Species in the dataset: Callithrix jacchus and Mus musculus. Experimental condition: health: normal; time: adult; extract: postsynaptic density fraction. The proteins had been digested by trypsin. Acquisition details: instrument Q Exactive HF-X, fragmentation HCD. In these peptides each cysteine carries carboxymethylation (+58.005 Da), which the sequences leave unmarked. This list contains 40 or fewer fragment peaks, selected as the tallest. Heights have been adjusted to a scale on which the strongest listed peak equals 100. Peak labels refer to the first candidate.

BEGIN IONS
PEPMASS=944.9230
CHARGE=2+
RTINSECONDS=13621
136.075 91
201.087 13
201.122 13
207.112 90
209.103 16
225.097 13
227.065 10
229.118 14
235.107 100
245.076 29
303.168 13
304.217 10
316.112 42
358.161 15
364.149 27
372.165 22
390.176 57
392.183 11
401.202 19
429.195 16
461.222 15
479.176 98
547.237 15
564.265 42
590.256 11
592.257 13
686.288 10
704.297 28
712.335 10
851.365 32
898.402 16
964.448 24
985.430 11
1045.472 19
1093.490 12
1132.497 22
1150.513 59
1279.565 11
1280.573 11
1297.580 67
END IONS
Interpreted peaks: immonium Y 136.075; int(AE) 201.087; int(DI-CO) 201.122; a2 207.112; int(AH) 209.103; int(HS) 225.097; int(ED-H2O) 227.065; int(DI) 229.118; b2 235.107; int(ED) 245.076; int(AED) 316.112; int(EDI) 358.161; b3 364.149; y3-H2O 372.165; y3 390.176; int(AEDI) 429.195; b4 479.176; a5 564.265; y5 590.256; b5 592.257; y6-H2O 686.288; y6 704.297; y7 851.365; y8 964.448; y9 1093.490; y10-H2O 1132.497; y10 1150.513; y11-H2O 1279.565; y11-H2O isotope 1280.573; y11 1297.580
Candidates, best first: {"YAEDIFGELFNEAHSF": 0.99}
Modifications: none
Calculated mass: 1887.8315 Da
Backbone bonds with an ion: 11 of 15
Measured neutral mass: 1887.831 Da